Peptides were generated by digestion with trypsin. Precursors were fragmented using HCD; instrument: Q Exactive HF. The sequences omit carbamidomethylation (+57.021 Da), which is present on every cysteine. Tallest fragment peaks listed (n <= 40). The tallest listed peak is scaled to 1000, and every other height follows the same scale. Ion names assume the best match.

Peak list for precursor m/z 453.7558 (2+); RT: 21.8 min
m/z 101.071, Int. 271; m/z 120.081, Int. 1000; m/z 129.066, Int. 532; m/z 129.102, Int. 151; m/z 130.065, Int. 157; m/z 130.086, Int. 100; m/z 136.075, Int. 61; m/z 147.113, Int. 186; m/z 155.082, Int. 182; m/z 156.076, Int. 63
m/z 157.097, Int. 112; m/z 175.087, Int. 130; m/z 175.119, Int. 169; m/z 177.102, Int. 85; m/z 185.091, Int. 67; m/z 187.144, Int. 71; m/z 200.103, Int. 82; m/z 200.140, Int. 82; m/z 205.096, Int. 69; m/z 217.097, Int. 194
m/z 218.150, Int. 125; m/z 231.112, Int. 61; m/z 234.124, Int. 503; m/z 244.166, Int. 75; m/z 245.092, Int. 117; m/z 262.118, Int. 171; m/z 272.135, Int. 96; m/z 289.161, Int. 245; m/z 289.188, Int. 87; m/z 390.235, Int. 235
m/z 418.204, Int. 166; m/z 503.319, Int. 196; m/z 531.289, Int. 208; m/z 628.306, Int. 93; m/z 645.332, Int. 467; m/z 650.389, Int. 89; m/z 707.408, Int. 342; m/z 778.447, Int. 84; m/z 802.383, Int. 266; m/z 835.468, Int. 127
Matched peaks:
a2 101.071
F immonium 120.081
b2 129.066
y1-H2O 129.102
y1-NH3 130.086
y1 147.113
int(GF-CO) 177.102
b3 200.103
y2-H2O 200.140
int(GF) 205.096
y2 218.150
y3 289.188
y4 390.235
y5 503.319
y6 650.389
y7 707.408
y8 778.447
y9 835.468
Proposed sequence: AGAGFITAAK, 99%
PTMs: none; Bonds covered: 9 of 9; Order taken from the database: none